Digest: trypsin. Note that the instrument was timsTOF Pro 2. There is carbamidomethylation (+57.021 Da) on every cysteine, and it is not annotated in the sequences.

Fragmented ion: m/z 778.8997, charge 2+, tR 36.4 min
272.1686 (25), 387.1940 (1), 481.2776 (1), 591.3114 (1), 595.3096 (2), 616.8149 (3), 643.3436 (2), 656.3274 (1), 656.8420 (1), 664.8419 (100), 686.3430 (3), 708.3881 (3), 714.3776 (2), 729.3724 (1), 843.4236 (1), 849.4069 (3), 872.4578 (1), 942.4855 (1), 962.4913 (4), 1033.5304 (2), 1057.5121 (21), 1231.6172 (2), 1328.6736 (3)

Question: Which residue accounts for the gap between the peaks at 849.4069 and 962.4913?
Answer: Gap of 113.0844 observed, consistent with residue mass 113.0841 for leucine or isoleucine (L/I).

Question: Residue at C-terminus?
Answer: That is arginine (R).

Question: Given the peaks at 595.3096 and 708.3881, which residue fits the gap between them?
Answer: The gap amounts to 113.0785; the matching residue is leucine or isoleucine (L/I) at residue mass 113.0841.

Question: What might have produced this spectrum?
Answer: VEPPTALYAEVDPR
ID confidence: very high, 99%

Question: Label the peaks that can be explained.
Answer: y2 (272.1686); y3 (387.1940); y6 (686.3430); y7 (849.4069); y8 (962.4913); y9 (1033.5304); y11 (1231.6172); y12 (1328.6736); y12^2+ (664.8419); y13^2+ (729.3724); b6 (595.3096); b7 (708.3881); b9 (942.4855); y12-NH3^2+ (656.3274); int PPTALY (643.3436)